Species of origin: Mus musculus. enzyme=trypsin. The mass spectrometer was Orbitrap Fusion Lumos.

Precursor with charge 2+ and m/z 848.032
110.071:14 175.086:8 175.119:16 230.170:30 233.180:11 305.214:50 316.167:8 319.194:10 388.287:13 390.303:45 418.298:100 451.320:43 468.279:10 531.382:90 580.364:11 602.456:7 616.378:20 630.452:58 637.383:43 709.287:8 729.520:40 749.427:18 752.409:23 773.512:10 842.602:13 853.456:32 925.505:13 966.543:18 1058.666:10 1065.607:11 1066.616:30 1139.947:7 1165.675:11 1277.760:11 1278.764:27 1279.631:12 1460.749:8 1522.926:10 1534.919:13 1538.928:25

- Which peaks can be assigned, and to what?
  y1 = 451.320 | y2 = 580.364 | y3 = 637.383 | y4 = 752.409 | y5 = 853.456 | y6 = 966.543 | y7 = 1065.607 | y9 = 1277.760 | b1 = 418.298 | b2 = 531.382 | b3 = 630.452 | b4 = 729.520 | b5 = 842.602 | b7 = 1058.666 | a1 = 390.303 | a3 = 602.456 | intact tag = 305.214

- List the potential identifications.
  [TMTpro]-ILVVITDGEK[TMTpro] (99%)

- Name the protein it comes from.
  Integrin alpha-M (Itgam, P05555), residues 252 to 261 (other genes whose proteins hold it: 6).

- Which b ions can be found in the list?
  b1, b2, b3, b4, b5 and b7.

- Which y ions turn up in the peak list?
  y1, y2, y3, y4, y5, y6, y7 and y9.

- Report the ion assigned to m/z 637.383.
  The signal at m/z 637.383 is annotated y3: the last 3 residues (GEK), charge 1+.